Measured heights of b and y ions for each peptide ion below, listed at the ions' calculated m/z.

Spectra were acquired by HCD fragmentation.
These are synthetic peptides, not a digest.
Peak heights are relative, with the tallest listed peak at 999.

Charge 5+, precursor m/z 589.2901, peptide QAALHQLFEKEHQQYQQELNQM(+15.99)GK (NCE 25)
136.07|122 <Imm-Y>
147.11|47 <y1>
200.10|31 <b2>
204.13|65 <y2>
325.17|30 <b6^2>
351.17|85 <y3>
353.68|79 <y6^2>
418.20|29 <y7^2>
479.23|141 <y4>
521.28|49 <b5>
563.62|70 <b14^3>
593.27|999 <y5>
617.98|286 <b15^3>
660.66|300 <b16^3>
703.35|281 <b17^3>
706.36|431 <y6>
746.36|155 <b18^3>
835.40|177 <y7>
963.46|56 <y8>
990.49|34 <b16^2>

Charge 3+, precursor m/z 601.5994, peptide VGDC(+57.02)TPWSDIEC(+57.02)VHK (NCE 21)
147.11|62 <y1>
157.10|197 <b2>
272.12|135 <b3>
284.17|34 <y2>
336.66|14 <y5^2>
383.24|39 <y3>
393.20|96 <y6^2>
432.15|57 <b4>
450.72|34 <y7^2>
494.23|81 <y8^2>
533.20|104 <b5>
543.27|62 <y4>
587.27|47 <y9^2>
630.26|47 <b6>
635.80|576 <y10^2>
672.31|154 <y5>
686.32|289 <y11^2>
766.34|262 <y12^2>
785.40|64 <y6>
816.33|44 <b7>
823.85|425 <y13^2>
828.84|53 <b14^2>
852.36|999 <y14^2>
900.42|78 <y7>
987.46|93 <y8>
1018.39|97 <b9>
1131.48|13 <b10>
1270.59|52 <y10>

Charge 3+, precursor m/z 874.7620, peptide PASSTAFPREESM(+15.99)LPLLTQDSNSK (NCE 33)
147.11|115 <y1>
169.10|999 <b2>
234.14|269 <y2>
256.13|504 <b3>
343.16|76 <b4>
348.19|226 <y3>
435.22|617 <y4>
444.21|39 <b5>
515.25|39 <b6>
550.25|442 <y5>
551.79|106 <y10^2>
630.80|91 <b12^2>
678.31|232 <y6>
704.31|142 <b13^2>
760.86|49 <b14^2>
779.35|730 <y7>
809.38|51 <b15^2>
892.44|569 <y8>
980.99|65 <y17^2>
1005.52|227 <y9>
1054.52|61 <y18^2>
1090.04|33 <y19^2>
1102.57|861 <y10>
1140.56|39 <y20^2>
1173.55|84 <b11>
1215.66|65 <y11>
1227.59|83 <y22^2>
1263.11|70 <y23^2>
1407.62|55 <b13>
1520.70|68 <b14>

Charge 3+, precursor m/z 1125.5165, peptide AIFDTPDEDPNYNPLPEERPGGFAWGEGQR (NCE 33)
175.12|59 <y1>
185.13|187 <b2>
303.18|6 <y2>
332.20|32 <b3>
360.20|106 <y3>
447.22|50 <b4>
546.26|22 <y5>
548.27|75 <b5>
581.28|4 <y11^2>
659.33|43 <y12^2>
723.85|74 <y13^2>
732.34|19 <y6>
788.37|17 <y14^2>
836.89|321 <y15^2>
889.39|5 <b8>
893.44|26 <y16^2>
941.96|361 <y17^2>
950.45|4 <y8>
998.98|170 <y18^2>
1007.47|7 <y9>
1080.52|63 <y19^2>
1137.54|27 <y20^2>
1161.54|69 <y11>
1186.06|999 <y21^2>
1243.58|61 <y22^2>
1308.10|63 <y23^2>
1317.64|12 <y12>
1365.61|30 <y24^2>
1414.14|249 <y25^2>
1415.14|201 <b25^2>
1446.69|16 <y13>
1464.66|31 <y26^2>
1522.18|26 <y27^2>
1595.71|13 <y28^2>

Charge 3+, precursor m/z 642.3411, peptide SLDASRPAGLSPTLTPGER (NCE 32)
175.12|124 <y1>
181.10|68 <y3^2>
201.12|305 <b2>
229.62|58 <y4^2>
316.15|151 <b3>
361.18|25 <y3>
387.19|13 <b4>
428.22|18 <b9^2>
435.74|456 <y8^2>
458.24|551 <y4>
479.25|44 <y9^2>
484.76|45 <b10^2>
528.28|47 <b11^2>
559.28|413 <y5>
627.33|20 <b13^2>
630.32|84 <b6>
648.35|11 <y13^2>
672.37|343 <y6>
726.40|34 <y14^2>
769.92|121 <y15^2>
773.42|315 <y7>
798.41|26 <b8>
805.44|232 <y16^2>
855.43|310 <b9>
862.95|999 <y17^2>
870.47|544 <y8>
957.50|79 <y9>
968.52|253 <b10>
1055.55|427 <b11>
1253.65|25 <b13>
1295.70|19 <y13>
1366.73|13 <b14>

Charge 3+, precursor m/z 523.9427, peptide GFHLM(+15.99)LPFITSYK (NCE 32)
147.11|236 <y1>
199.11|32 <y3^2>
249.63|29 <y4^2>
301.64|199 <b5^2>
310.18|283 <y2>
342.16|216 <b3>
358.18|49 <b6^2>
397.21|349 <y3>
406.71|310 <b7^2>
428.23|508 <y7^2>
455.24|367 <b4>
480.24|132 <b8^2>
498.26|940 <y4>
602.28|999 <b5>
611.34|955 <y5>
715.36|675 <b6>
758.41|667 <y6>
855.46|764 <y7>
959.48|275 <b8>

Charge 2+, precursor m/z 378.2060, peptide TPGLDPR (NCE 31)
175.12|121 <y1>
199.11|54 <b2>
256.13|25 <b3>
272.17|999 <y2>
327.68|61 <y6^2>
369.21|12 <b4>
484.24|85 <b5>
557.30|113 <y5>
654.36|36 <y6>

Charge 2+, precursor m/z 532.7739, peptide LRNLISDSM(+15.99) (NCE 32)
166.05|999 <y1>
249.16|16 <b4^2>
253.09|157 <y2>
270.19|14 <b2>
368.11|20 <y3>
384.24|24 <b3>
455.14|35 <y4>
497.32|90 <b4>
568.23|8 <y5>
610.40|206 <b5>
681.31|11 <y6>
697.44|56 <b6>
812.46|228 <b7>
899.49|80 <b8>
951.46|5 <y8>

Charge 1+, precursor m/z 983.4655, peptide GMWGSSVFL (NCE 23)
519.20|230 <b5>
606.23|389 <b6>
705.30|999 <b7>
795.40|490 <y7>
852.37|595 <b8>